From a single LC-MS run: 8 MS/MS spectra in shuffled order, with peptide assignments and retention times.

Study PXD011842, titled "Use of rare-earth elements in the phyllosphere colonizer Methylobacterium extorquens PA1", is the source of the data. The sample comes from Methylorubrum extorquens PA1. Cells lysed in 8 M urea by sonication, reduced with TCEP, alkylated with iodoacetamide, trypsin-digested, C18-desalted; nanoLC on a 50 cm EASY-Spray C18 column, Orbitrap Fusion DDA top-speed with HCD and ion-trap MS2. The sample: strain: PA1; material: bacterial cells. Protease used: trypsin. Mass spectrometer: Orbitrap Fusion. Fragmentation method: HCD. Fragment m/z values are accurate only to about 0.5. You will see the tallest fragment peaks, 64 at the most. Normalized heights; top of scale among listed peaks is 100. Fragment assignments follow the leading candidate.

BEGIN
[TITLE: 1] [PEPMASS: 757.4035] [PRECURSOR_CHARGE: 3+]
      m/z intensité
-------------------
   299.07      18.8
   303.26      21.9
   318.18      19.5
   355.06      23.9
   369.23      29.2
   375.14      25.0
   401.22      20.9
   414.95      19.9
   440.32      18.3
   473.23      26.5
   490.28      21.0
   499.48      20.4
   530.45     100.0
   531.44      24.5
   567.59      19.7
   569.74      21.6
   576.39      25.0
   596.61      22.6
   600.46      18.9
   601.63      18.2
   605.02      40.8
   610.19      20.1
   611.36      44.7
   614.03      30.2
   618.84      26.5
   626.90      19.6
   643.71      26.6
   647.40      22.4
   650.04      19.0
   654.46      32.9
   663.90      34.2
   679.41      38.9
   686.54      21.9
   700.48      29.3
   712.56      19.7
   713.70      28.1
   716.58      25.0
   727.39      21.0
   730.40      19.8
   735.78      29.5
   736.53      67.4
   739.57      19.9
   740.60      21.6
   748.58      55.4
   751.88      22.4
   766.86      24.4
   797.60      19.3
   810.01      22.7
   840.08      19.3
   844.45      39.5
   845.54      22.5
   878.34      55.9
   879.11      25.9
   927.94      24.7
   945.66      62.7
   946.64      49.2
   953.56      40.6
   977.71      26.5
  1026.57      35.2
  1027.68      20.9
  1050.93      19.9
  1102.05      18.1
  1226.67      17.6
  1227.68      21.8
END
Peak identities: 303.26 -> y2, 318.18 -> b3, 473.23 -> y4 or y9^2, 499.48 -> b9^2, 530.45 -> y5, 531.44 -> y5 13C, 576.39 -> b11-H2O^2, 605.02 -> b12-H2O^2, 614.03 -> b12^2, 643.71 -> y6, 654.46 -> b13-H2O^2, 739.57 -> y7-H2O or a7, 740.60 -> y7-NH3, 748.58 -> b15-H2O^2, 844.45 -> y8, 845.54 -> y8 13C, 878.34 -> y17^2, 927.94 -> y18^2, 945.66 -> y9, 1050.93 -> y20^2, 1226.67 -> b12
Candidate sequences:
#1 AVM[Oxidation]VVHNETATGVTSNIGAVRK | confident
Retention time: 37.0 min

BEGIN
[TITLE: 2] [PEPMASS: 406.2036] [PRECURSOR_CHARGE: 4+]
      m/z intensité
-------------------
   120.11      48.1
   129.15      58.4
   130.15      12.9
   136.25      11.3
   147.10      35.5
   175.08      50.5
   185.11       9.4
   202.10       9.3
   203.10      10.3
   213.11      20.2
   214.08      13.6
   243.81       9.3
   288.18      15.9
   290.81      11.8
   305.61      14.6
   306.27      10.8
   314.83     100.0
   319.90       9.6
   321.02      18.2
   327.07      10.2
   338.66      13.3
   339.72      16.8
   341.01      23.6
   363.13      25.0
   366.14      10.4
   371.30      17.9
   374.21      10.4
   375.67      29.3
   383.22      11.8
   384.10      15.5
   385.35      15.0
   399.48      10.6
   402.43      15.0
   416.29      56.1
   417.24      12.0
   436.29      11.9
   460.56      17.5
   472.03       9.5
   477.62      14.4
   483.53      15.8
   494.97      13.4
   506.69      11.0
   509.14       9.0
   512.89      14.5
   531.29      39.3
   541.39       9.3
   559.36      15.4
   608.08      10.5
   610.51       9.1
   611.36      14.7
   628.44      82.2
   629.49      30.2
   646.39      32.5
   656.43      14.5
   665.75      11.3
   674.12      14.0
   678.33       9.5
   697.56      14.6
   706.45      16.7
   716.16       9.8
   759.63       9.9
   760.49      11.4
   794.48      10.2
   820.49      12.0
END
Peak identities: 120.11 -> imm(F), 147.10 -> a2, 175.08 -> y1 or b2, 288.18 -> y2, 314.83 -> y5^2, 338.66 -> b6^2, 416.29 -> y3, 417.24 -> y3 13C, 483.53 -> y12^3 or b13^3, 531.29 -> y4, 611.36 -> y5-NH3, 628.44 -> y5, 629.49 -> y5 13C, 674.12 -> y11^2
Candidate sequences:
#1 SSTDREGFNPDKLR | confident
Retention time: 25.8 min

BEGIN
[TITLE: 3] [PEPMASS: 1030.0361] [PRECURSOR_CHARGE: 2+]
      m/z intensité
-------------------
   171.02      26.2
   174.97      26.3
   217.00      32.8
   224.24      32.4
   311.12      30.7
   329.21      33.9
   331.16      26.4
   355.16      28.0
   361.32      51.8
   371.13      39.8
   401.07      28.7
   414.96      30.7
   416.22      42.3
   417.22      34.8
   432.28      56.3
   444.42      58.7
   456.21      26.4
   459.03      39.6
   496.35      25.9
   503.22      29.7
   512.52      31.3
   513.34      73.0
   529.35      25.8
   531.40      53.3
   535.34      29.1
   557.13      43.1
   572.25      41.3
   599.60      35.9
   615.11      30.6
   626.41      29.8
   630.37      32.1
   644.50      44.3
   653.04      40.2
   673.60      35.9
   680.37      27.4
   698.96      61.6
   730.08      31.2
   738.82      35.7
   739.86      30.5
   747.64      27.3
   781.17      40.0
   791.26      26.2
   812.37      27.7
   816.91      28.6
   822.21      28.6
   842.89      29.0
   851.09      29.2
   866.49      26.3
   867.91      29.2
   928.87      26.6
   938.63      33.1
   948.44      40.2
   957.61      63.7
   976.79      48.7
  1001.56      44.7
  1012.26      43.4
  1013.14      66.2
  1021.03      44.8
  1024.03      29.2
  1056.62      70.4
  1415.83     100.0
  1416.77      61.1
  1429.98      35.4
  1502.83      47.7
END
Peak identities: 355.16 -> b4-H2O, 361.32 -> y3, 432.28 -> y4, 444.42 -> b5, 531.40 -> y5, 626.41 -> b7-H2O, 630.37 -> y6, 644.50 -> b7, 957.61 -> y10, 1021.03 -> precursor-H2O^2, 1056.62 -> y11, 1415.83 -> y14, 1416.77 -> y14 13C, 1502.83 -> y15
Candidate sequences:
#1 AMLGALSPFDVGQAAVVAGER | confident
Retention time: 91.1 min

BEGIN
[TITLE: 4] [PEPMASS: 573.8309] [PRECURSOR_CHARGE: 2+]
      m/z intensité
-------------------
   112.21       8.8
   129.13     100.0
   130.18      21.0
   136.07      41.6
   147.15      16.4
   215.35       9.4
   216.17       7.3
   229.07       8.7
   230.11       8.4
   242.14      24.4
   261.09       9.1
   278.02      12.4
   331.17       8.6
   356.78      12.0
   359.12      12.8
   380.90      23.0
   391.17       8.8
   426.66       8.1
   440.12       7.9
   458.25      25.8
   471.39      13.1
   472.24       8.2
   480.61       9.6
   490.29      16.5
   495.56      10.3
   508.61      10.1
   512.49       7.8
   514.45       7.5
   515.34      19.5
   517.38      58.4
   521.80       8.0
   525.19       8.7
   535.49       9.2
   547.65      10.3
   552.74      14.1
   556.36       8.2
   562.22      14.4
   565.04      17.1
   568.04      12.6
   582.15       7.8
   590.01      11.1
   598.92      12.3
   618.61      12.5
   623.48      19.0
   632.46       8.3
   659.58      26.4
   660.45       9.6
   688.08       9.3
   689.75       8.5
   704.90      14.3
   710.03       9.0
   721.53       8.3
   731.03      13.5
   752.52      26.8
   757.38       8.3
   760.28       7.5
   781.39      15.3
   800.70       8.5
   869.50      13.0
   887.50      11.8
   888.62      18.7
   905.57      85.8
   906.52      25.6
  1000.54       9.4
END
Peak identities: 129.13 -> y1-H2O, 147.15 -> y1, 242.14 -> b2, 261.09 -> y2-NH3, 278.02 -> y2, 391.17 -> y3, 490.29 -> y4, 515.34 -> b5, 517.38 -> y10^2, 565.04 -> precursor-H2O^2, 632.46 -> y6, 869.50 -> b9, 887.50 -> y9-H2O, 905.57 -> y9, 906.52 -> y9 13C, 1000.54 -> b10
Candidate sequences:
#1 LKGTDAAVIMK | confident
Retention time: 30.2 min

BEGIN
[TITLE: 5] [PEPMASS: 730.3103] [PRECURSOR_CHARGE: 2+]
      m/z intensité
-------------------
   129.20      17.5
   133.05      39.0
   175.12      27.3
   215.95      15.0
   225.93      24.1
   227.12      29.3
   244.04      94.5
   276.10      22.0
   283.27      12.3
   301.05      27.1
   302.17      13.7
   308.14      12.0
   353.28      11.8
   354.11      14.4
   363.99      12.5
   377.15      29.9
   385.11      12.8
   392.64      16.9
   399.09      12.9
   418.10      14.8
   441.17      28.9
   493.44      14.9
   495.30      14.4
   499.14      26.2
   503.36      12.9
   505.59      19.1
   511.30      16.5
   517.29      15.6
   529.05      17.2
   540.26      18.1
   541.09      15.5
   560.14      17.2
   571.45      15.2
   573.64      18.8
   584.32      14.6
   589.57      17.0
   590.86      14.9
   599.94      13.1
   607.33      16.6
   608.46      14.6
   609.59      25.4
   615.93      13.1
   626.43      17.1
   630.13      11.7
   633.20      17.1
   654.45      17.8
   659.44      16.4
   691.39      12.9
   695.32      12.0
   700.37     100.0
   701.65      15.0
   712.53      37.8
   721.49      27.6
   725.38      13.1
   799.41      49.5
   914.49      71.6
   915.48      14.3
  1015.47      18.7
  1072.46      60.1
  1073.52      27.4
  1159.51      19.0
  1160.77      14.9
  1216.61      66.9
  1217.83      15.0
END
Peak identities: 175.12 -> y1, 215.95 -> a2, 227.12 -> b2-NH3, 244.04 -> b2, 276.10 -> y2, 301.05 -> b3, 377.15 -> y3, 540.26 -> y4, 700.37 -> y5, 721.49 -> precursor-H2O^2, 799.41 -> y6, 914.49 -> y7, 915.48 -> y7 13C, 1015.47 -> y8, 1072.46 -> y9, 1073.52 -> y9 13C, 1159.51 -> y10, 1216.61 -> y11
Candidate sequences:
#1 DQGSGTDVC[Carbamidomethyl]YTTR | confident
Retention time: 27.9 min

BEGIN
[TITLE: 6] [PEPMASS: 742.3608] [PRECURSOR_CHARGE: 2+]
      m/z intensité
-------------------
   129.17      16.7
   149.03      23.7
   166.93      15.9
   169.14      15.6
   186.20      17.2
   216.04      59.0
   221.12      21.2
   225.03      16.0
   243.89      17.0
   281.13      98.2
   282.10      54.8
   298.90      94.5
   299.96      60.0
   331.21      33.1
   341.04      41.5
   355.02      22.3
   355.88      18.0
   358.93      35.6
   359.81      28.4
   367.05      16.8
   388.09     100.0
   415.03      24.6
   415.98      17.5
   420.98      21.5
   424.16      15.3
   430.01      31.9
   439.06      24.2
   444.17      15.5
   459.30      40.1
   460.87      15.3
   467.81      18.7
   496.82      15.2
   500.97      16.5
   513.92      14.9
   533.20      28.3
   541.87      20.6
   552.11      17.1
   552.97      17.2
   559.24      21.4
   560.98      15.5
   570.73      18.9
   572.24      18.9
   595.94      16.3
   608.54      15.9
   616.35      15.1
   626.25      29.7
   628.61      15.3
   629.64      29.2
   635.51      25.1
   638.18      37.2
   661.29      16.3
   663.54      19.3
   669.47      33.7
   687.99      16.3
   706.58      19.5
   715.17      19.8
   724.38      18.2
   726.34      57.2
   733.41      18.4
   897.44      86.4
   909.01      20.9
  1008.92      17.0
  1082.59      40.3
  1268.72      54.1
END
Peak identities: 129.17 -> y1-H2O, 216.04 -> b2, 331.21 -> y3, 388.09 -> y4, 420.98 -> y9^2, 459.30 -> y5 or b5, 541.87 -> y12^2, 559.24 -> a6, 572.24 -> y6, 616.35 -> a7, 626.25 -> b7-H2O, 669.47 -> y7, 726.34 -> y8, 733.41 -> precursor-H2O^2, 897.44 -> y10, 1082.59 -> y12, 1268.72 -> y14
Candidate sequences:
#1 SQGEGQGNGPLAGPSK | confident
Retention time: 21.0 min

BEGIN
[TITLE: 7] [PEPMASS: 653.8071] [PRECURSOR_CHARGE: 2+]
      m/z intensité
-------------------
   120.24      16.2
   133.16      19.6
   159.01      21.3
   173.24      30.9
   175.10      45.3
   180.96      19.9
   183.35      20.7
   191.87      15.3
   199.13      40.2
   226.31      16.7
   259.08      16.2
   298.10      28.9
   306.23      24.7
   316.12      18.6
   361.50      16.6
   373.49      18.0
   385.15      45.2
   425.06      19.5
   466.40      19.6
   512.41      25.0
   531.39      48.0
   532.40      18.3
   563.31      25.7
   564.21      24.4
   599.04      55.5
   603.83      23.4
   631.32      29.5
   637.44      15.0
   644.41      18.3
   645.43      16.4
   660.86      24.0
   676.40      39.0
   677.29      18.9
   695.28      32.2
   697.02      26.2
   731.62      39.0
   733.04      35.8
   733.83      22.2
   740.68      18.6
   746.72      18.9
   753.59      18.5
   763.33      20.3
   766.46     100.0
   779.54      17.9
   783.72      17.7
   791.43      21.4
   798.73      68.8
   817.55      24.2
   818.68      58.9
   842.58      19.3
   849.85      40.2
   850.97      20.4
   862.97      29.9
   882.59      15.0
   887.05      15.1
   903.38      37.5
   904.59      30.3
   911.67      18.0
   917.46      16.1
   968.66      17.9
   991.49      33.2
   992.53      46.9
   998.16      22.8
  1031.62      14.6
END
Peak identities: 159.01 -> imm(W), 175.10 -> y1 or a2, 298.10 -> b3-H2O, 316.12 -> b3, 385.15 -> b4-H2O, 631.32 -> b6, 676.40 -> y4, 677.29 -> y4 13C, 791.43 -> y5, 991.49 -> y7
Candidate sequences:
#1 DSISLDWEWR | confident
Retention time: 85.4 min

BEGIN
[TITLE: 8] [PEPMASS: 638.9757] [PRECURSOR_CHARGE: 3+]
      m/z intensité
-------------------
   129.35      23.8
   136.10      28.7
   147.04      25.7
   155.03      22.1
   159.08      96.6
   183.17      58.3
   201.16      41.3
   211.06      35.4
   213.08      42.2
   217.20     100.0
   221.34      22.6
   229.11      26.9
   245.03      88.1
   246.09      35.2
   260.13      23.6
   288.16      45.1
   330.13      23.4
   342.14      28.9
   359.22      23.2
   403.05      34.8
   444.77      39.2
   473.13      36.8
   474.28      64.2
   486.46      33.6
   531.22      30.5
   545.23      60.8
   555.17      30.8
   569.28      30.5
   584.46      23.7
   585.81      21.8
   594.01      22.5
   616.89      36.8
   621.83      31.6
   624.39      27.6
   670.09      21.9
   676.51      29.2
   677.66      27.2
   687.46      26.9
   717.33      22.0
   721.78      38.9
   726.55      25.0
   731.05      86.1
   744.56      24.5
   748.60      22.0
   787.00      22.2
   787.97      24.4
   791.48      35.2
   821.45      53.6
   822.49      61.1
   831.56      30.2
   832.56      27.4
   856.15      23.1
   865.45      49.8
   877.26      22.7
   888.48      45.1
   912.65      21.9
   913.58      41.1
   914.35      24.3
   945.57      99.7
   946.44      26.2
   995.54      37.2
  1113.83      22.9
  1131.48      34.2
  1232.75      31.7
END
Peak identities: 217.20 -> a2, 245.03 -> b2, 342.14 -> b3, 403.05 -> y3, 444.77 -> y8^2, 473.13 -> y9^2, 474.28 -> y4, 545.23 -> y5, 616.89 -> y12^2, 676.51 -> y6, 721.78 -> b14^2, 731.05 -> y14^2, 791.48 -> y7, 888.48 -> y8, 945.57 -> y9, 946.44 -> y9 13C, 1131.48 -> y11, 1232.75 -> y12
Candidate sequences:
#1 MIPIPMTGEGPDMAAVER | confident
Retention time: 78.7 min